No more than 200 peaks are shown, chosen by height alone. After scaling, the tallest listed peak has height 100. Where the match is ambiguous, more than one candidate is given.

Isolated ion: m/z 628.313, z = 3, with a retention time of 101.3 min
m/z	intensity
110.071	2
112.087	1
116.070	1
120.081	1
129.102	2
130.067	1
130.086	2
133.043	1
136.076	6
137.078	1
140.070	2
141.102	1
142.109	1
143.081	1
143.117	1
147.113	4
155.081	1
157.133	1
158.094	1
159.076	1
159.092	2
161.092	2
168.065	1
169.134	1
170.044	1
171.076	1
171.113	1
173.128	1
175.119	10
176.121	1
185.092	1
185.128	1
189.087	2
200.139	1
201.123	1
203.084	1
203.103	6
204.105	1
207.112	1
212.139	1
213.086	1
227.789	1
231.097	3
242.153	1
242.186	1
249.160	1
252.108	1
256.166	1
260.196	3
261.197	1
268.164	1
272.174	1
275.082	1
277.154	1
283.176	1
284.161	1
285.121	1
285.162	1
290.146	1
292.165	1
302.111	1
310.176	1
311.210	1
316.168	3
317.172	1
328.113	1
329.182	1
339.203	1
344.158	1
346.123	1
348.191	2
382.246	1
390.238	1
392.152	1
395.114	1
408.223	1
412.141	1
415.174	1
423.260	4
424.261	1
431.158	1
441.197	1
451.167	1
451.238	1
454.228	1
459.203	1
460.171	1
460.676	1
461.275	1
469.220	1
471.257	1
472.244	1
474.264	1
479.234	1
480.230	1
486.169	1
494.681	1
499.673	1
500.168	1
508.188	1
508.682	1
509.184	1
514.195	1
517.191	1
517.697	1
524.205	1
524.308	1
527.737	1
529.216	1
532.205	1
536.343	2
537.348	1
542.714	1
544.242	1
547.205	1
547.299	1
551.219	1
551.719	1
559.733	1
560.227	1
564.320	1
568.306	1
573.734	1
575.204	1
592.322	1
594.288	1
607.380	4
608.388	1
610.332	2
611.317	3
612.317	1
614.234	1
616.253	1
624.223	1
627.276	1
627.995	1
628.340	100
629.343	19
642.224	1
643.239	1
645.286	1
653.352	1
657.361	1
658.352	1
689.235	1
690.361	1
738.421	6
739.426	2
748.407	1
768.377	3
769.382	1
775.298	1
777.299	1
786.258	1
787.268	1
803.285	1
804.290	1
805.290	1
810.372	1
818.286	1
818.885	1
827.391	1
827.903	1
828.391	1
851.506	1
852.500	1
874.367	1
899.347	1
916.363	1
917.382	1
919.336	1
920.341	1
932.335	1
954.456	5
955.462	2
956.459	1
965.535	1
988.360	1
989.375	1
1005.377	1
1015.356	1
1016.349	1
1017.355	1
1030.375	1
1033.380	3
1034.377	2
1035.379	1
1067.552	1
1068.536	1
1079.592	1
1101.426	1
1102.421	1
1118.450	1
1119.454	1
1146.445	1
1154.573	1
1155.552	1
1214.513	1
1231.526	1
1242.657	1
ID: C(+57.02)NHYNNIMALYLKTK (uncertain, 45%); alternatively another sequence or form (uncertain, 55%)
Assigned peaks:
- immonium Y, 136.076
- y1, 147.113
- y1-H2O, 129.102
- immonium H, 110.071
- y1-NH3, 130.086
- b6, 803.285
- b3, 412.141
- b9-NH3++, 551.219
- a1, 133.043
- b7, 916.363
- b5, 689.235
- b9, 1118.450
- b6-NH3, 786.258
- y2-NH3++, 116.070
- immonium Y isotope, 137.078
- b9++, 559.733
- b9-NH3++ isotope, 551.719
- b6 isotope, 804.290
- b4, 575.204
- b8++, 524.205
- b10, 1231.526
- b3-NH3, 395.114
- a6, 775.298
- b9-NH3, 1101.426
- b10-NH3, 1214.513
- a4, 547.205
- b8-NH3, 1030.375
- b6-NH3 isotope, 787.268
- b7-NH3, 899.347
- b2, 275.082
- b9-NH3 isotope, 1102.421
- b9 isotope, 1119.454

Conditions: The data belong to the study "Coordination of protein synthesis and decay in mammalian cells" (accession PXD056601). The material is from Mus musculus. The sample was digested using trypsin. Note that the data were acquired on Orbitrap Exploris 480 with HCD fragmentation.